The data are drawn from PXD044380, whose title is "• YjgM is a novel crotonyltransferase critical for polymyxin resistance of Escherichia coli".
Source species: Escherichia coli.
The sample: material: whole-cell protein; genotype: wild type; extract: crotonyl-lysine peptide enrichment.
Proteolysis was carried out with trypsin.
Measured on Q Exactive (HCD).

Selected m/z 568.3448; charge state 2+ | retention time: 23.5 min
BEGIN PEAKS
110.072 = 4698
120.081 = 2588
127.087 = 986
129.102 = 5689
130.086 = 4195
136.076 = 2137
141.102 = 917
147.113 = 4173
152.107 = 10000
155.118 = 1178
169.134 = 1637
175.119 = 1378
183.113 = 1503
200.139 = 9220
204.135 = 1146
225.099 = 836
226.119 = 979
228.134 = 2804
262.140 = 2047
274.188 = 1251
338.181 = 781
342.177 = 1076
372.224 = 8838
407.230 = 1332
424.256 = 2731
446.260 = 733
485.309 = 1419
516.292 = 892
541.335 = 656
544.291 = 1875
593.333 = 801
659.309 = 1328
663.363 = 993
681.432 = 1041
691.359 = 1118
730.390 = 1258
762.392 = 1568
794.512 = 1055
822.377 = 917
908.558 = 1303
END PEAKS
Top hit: NINLK(cr)IPAGK
Reliability: high
Could also be: nothing close
Monoisotopic mass: 1134.6761 Da; Precursor error: -0.9 ppm; Organism: Escherichia coli; Residues the ladder does not order: N1-I2, P7-A8
Annotated peaks:
BEGIN PEAKS
110.072 = 4698 "none"
120.081 = 2588 "none"
127.087 = 986 "none"
129.102 = 5689 "y1-H2O"
130.086 = 4195 "y1-NH3"
136.076 = 2137 "none"
141.102 = 917 "none"
147.113 = 4173 "y1"
152.107 = 10000 "none"
155.118 = 1178 "none"
169.134 = 1637 "none"
175.119 = 1378 "none"
183.113 = 1503 "none"
200.139 = 9220 "a2"
204.135 = 1146 "y2"
225.099 = 836 "none"
226.119 = 979 "internal PAG"
228.134 = 2804 "b2"
262.140 = 2047 "none"
274.188 = 1251 "none"
338.181 = 781 "none"
342.177 = 1076 "b3"
372.224 = 8838 "y4"
407.230 = 1332 "none"
424.256 = 2731 "internal NLK(cr)"
446.260 = 733 "none"
485.309 = 1419 "y5"
516.292 = 892 "none"
541.335 = 656 "none"
544.291 = 1875 "none"
593.333 = 801 "none"
659.309 = 1328 "none"
663.363 = 993 "none"
681.432 = 1041 "y6"
691.359 = 1118 "none"
730.390 = 1258 "none"
762.392 = 1568 "none"
794.512 = 1055 "y7"
822.377 = 917 "none"
908.558 = 1303 "y8"
END PEAKS